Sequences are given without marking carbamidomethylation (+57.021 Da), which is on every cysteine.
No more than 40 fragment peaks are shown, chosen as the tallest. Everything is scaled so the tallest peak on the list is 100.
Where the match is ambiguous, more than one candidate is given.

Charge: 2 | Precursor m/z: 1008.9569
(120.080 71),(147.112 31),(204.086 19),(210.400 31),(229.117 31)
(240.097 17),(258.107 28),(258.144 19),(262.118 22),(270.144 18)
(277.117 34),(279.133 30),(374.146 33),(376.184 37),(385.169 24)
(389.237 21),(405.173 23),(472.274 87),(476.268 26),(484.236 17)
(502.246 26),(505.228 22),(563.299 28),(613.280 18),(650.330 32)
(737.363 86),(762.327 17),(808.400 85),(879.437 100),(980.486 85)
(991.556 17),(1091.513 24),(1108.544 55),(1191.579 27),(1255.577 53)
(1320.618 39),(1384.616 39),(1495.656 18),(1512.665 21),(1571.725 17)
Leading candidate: LDFEQEM[+15.9949]QTAASSSSLEK (0.99)
Error: -0.1 ppm; Matched intensity: 75%; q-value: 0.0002; Observed mass: 2015.899 Da; Specificity: one end was not made by the enzyme
Explained peaks:
120.080  immonium F
147.112  y1
229.117  b2
240.097  internal-EQ-H2O
258.107  internal-EQ
258.144  y2-H2O
277.117  internal-FE
376.184  b3
389.237  y3
405.173  internal-FEQ
476.268  y4
505.228  b4
563.299  y5
650.330  y6
737.363  y7
762.327  b6
808.400  y8
879.437  y9
980.486  y10
1091.513  y11-NH3
1108.544  y11
1191.579  y12-CH4SO
1255.577  y12
1320.618  y13-CH4SO
1384.616  y13
1495.656  y14-NH3
1512.665  y14

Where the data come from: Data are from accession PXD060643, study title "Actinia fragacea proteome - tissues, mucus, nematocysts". The sample comes from Actinia fragacea. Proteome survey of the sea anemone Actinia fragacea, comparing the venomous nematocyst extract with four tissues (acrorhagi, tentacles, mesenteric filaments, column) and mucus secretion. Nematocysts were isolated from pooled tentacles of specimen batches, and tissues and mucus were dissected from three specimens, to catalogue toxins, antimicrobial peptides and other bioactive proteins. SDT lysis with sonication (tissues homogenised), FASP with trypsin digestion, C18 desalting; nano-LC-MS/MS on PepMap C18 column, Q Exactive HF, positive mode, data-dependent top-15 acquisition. Recorded for this sample: extract: SDT buffer protein extract, trypsin digest. Enzyme: trypsin. The spectra were recorded on Q Exactive HF.